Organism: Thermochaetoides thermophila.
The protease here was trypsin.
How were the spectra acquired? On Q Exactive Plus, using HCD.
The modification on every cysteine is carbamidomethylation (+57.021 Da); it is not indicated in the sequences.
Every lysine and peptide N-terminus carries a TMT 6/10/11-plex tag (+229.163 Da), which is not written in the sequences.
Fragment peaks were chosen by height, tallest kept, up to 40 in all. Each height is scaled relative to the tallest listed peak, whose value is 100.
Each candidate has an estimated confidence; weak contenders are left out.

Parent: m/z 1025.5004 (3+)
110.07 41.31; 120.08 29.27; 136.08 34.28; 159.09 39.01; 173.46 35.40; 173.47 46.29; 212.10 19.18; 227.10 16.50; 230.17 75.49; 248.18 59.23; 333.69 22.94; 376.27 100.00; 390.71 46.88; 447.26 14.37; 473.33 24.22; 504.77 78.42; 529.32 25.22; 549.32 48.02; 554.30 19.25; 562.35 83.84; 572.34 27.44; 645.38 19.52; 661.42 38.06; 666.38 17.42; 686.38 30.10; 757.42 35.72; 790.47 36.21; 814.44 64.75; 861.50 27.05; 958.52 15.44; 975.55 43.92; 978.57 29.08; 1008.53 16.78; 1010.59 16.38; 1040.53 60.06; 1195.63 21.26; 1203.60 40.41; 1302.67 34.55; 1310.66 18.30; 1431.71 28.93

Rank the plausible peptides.
GWVNAGPEYVEWM(+15.99)DGYNAEVWK
Probability correct: 90%

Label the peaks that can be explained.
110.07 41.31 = ?; 120.08 29.27 = ?; 136.08 34.28 = immonium Y; 159.09 39.01 = immonium W; 173.46 35.40 = ?; 173.47 46.29 = ?; 212.10 19.18 = ?; 227.10 16.50 = int PE; 230.17 75.49 = intact tag; 248.18 59.23 = ?; 333.69 22.94 = ?; 376.27 100.00 = y1; 390.71 46.88 = ?; 447.26 14.37 = ?; 473.33 24.22 = ?; 504.77 78.42 = ?; 529.32 25.22 = ?; 549.32 48.02 = ?; 554.30 19.25 = ?; 562.35 83.84 = y2; 572.34 27.44 = b3; 645.38 19.52 = ?; 661.42 38.06 = y3; 666.38 17.42 = ?; 686.38 30.10 = b4; 757.42 35.72 = b5; 790.47 36.21 = y4; 814.44 64.75 = b6; 861.50 27.05 = y5; 958.52 15.44 = y6-NH3; 975.55 43.92 = y6; 978.57 29.08 = ?; 1008.53 16.78 = ?; 1010.59 16.38 = ?; 1040.53 60.06 = b8; 1195.63 21.26 = y8; 1203.60 40.41 = b9; 1302.67 34.55 = b10; 1310.66 18.30 = y9; 1431.71 28.93 = b11